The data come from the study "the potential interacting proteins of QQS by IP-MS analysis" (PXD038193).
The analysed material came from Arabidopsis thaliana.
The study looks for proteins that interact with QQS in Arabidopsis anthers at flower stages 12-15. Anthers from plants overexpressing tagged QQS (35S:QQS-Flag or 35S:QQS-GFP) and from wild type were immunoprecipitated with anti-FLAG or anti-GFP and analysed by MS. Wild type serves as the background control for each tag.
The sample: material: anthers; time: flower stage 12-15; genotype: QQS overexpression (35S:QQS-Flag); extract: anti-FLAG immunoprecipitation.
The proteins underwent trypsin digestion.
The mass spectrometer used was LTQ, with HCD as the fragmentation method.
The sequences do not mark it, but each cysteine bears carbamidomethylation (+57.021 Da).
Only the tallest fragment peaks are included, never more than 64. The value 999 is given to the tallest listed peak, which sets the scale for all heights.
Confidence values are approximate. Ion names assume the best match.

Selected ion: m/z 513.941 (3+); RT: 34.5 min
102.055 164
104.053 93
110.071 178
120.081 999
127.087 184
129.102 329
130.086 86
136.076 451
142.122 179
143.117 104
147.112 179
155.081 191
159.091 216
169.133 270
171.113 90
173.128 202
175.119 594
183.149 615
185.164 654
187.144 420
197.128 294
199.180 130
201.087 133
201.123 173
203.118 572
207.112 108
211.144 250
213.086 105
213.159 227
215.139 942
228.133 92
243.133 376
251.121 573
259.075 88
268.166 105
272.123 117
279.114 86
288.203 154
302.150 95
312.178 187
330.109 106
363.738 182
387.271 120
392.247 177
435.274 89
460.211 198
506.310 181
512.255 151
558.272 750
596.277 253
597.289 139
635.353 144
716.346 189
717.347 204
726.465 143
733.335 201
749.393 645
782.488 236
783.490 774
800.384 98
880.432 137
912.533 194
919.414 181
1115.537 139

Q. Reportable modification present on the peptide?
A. Modifications to report: none.

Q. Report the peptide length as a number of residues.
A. 13 residues long.

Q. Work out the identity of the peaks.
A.
y1	175.119
y5	596.277
y6	733.335
y7	919.414
y7 2+	460.211
y9	1115.537
y9 2+	558.272
b2	215.139
b2-H2O	197.128
a2	187.144
H immonium	110.071
Y immonium	136.076
W immonium	159.091

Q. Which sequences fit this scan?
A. ITPLPVWHGSNYR (99%)

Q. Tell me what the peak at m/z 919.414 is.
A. The peak at m/z 919.414 is assigned to y7, which represents the last 7 residues (WHGSNYR), charge 1+.